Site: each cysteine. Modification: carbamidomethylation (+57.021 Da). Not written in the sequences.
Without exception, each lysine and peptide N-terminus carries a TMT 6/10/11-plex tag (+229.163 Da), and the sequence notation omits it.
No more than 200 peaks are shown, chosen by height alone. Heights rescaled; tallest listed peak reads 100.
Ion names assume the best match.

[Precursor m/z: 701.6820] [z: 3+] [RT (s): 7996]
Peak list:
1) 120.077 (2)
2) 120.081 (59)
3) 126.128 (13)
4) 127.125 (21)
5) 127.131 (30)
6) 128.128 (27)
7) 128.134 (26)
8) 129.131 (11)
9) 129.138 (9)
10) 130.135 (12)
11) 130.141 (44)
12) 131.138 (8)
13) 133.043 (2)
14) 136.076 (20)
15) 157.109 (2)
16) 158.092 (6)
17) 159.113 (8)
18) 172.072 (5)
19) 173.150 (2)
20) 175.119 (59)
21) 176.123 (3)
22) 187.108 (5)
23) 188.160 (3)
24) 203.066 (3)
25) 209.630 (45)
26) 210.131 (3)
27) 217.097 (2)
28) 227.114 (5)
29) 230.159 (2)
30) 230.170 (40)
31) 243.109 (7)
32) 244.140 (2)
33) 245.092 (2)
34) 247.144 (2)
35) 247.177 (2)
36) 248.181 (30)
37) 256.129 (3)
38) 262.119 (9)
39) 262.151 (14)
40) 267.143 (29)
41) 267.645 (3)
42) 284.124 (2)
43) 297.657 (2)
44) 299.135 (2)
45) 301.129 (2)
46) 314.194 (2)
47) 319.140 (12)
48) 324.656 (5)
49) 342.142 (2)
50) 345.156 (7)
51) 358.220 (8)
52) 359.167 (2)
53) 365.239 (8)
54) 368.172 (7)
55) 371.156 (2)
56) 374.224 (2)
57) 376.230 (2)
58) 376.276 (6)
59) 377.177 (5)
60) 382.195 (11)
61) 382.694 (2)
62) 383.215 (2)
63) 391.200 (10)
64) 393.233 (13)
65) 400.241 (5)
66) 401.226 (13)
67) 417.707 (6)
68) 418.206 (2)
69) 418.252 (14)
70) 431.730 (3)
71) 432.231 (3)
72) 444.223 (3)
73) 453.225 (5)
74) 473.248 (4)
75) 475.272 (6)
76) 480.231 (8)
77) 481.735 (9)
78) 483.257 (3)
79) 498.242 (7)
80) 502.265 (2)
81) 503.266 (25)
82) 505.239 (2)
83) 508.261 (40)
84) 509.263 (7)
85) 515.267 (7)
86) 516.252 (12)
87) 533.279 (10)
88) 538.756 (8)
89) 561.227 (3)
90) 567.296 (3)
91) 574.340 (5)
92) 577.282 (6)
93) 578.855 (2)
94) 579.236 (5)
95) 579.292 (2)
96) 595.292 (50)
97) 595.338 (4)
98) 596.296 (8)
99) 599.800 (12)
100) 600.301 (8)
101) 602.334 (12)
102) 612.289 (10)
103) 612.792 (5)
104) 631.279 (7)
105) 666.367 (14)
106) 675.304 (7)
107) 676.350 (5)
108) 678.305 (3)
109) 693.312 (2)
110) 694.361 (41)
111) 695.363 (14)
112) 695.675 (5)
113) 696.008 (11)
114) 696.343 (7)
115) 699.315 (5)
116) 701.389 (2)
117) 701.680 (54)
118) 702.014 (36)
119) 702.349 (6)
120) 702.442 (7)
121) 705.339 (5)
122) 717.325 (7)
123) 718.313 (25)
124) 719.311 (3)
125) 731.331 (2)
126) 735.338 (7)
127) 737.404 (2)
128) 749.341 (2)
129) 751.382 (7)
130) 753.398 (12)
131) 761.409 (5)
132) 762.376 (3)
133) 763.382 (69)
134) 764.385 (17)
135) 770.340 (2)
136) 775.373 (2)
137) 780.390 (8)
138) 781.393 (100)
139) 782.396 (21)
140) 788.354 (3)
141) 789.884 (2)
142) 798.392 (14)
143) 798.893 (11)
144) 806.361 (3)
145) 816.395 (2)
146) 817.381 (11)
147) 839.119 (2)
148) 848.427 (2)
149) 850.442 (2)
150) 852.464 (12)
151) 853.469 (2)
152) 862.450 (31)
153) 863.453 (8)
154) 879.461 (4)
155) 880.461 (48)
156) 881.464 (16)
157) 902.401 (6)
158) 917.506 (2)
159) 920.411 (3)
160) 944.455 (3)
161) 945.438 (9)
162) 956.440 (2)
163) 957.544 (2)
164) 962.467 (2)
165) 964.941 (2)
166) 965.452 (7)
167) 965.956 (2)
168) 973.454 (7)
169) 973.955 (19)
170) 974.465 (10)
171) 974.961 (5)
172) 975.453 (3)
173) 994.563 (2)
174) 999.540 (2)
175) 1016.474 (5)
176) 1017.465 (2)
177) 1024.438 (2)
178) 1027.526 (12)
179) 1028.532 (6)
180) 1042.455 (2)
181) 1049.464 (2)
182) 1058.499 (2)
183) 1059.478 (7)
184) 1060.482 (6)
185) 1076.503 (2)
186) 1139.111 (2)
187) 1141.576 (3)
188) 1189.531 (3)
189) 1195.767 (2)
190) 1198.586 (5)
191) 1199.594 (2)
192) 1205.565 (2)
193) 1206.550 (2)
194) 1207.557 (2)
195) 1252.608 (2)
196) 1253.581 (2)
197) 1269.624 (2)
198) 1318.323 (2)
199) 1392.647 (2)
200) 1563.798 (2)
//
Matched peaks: 175.119 [y1], 418.252 [y3], 209.630 [y3 2+], 533.279 [y4], 267.143 [y4 2+], 324.656 [y5 2+], 735.338 [y6], 368.172 [y6 2+], 417.707 [y7 2+], 453.225 [y8 2+], 962.467 [y9], 481.735 [y9 2+], 1076.503 [y10], 538.756 [y10 2+], 612.289 [y11 2+], 705.339 [y13 2+], 798.392 [y15 2+], 393.233 [b1], 508.261 [b2], 595.292 [b3], 694.361 [b4], 781.393 [b5], 880.461 [b6], 1027.526 [b7], 1141.576 [b8], 1198.586 [b9], 1269.624 [b10], 157.109 [y1-H2O], 158.092 [y1-NH3], 314.194 [y2-NH3], 400.241 [y3-H2O], 401.226 [y3-NH3], 515.267 [y4-H2O], 516.252 [y4-NH3], 631.279 [y5-NH3], 717.325 [y6-H2O], 718.313 [y6-NH3], 359.167 [y6-H2O 2+], 816.395 [y7-H2O], 817.381 [y7-NH3], 444.223 [y8-H2O 2+], 944.455 [y9-H2O], 945.438 [y9-NH3], 1058.499 [y10-H2O], 1059.478 [y10-NH3], 1205.565 [y11-H2O], 1206.550 [y11-NH3], 1392.647 [y13-NH3], 789.884 [y15-NH3 2+], 577.282 [b3-H2O], 676.350 [b4-H2O], 763.382 [b5-H2O], 862.450 [b6-H2O], 1252.608 [b10-NH3], 365.239 [a1], 567.296 [a3], 666.367 [a4], 753.398 [a5], 852.464 [a6], 999.540 [a7], 695.675 [prec-H2O 3+], 696.008 [prec-NH3 3+], 701.680 [prec 3+], 159.113 [internal SV-CO], 172.072 [internal NG], 187.108 [internal SV], 203.066 [internal DS], 243.109 [internal NGA], 244.140 [internal SR], 247.144 [internal VF], 262.119 [internal FN], 319.140 [internal FNG], 418.206 [internal VFNG], 120.081 [imm. F], 136.076 [imm. Y], 230.170 [cleaved tag], 126.128 [tag reporter], 127.125 [tag reporter], 127.131 [tag reporter], 128.128 [tag reporter], 128.134 [tag reporter], 129.131 [tag reporter], 129.138 [tag reporter], 130.135 [tag reporter], 130.141 [tag reporter], 131.138 [tag reporter], 176.123 [y1 isotope], 210.131 [y3 2+ isotope], 267.645 [y4 2+ isotope], 509.263 [b2 isotope], 596.296 [b3 isotope], 612.792 [y11 2+ isotope], 695.363 [b4 isotope], 696.343 [prec-NH3 3+ isotope], 702.014 [prec 3+ isotope], 702.349 [prec 3+ 2nd isotope], 719.311 [y6-NH3 isotope], 764.385 [b5-H2O isotope], 782.396 [b5 isotope], 798.893 [y15 2+ isotope], 853.469 [a6 isotope], 863.453 [b6-H2O isotope], 881.464 [b6 isotope], 1028.532 [b7 isotope], 1060.482 [y10-NH3 isotope], 1199.594 [b9 isotope], 1207.557 [y11-NH3 isotope]
Best candidate: YDSVSVFNGAVSDDSRR - very strong, 99%
Modifications: only the fixed ones
Chemical formula: C86[13C]4H140N25[15N]O32
Error: +0.5 ppm
Bonds covered: 15 of 16
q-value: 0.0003
From protein: Procollagen C-endopeptidase enhancer 1 (PCOLCE, Q15113)
Location: 215-231
Taxon: Homo sapiens

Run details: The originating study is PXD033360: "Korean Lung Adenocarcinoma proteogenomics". Source species: Homo sapiens. Experimental condition: material: lung tissue; clinical group: never-smoker lung adenocarcinoma without EGFR or ALK alteration; extract: tryptic peptides, high-pH reversed-phase fraction, global proteome; fraction: 12. Proteolytic enzyme: trypsin. Note that the data were acquired on Q Exactive with HCD fragmentation.